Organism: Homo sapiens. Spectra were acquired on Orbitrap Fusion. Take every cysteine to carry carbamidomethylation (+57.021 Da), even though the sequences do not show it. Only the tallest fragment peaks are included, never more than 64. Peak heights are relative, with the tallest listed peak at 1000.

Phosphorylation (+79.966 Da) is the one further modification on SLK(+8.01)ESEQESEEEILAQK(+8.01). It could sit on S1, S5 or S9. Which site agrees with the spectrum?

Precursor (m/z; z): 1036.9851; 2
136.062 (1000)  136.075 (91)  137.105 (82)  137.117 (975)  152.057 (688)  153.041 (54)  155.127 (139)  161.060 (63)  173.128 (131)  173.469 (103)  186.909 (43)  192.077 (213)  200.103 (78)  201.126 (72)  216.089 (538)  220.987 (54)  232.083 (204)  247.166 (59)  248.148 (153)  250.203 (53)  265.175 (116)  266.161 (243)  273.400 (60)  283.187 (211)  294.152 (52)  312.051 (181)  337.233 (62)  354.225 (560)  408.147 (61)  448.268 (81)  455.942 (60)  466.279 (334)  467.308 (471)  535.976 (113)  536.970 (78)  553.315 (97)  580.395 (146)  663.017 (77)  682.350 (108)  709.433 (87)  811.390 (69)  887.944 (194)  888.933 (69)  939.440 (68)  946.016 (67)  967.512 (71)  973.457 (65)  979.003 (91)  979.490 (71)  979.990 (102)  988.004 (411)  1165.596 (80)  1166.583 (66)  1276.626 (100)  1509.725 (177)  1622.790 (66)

Result: site S9, SLK(+8.01)ESEQES(+79.97)EEEILAQK(+8.01). There is a fit between b5 at 553.315, b6 at 682.350 and b8 at 939.440 and S9, and none between b5 at 553.315, b6 at 682.350 and b8 at 939.440 and S5. It is S9, and not S1, that fits b4 at 466.279, b5 at 553.315 and b6 at 682.350.

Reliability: near certain
What each peak is:
* 137.12 = y1-H2O
* 155.13 = y1
* 173.13 = a2
* 201.13 = b2
* 265.18 = y2-H2O
* 266.16 = y2-NH3
* 283.19 = y2
* 337.23 = b3
* 354.23 = y3
* 448.27 = b4-H2O
* 466.28 = b4
* 467.31 = y4
* 553.32 = b5
* 580.40 = y5
* 682.35 = b6
* 709.43 = y6
* 811.39 = b14-H3PO4++
* 887.94 = y15-H3PO4++
* 939.44 = b8
* 967.51 = y8
* 988.00 = prec-H3PO4++
* 1165.60 = y10-H3PO4
* 1166.58 = y10-H3PO4 M+1
* 1509.73 = y13-H3PO4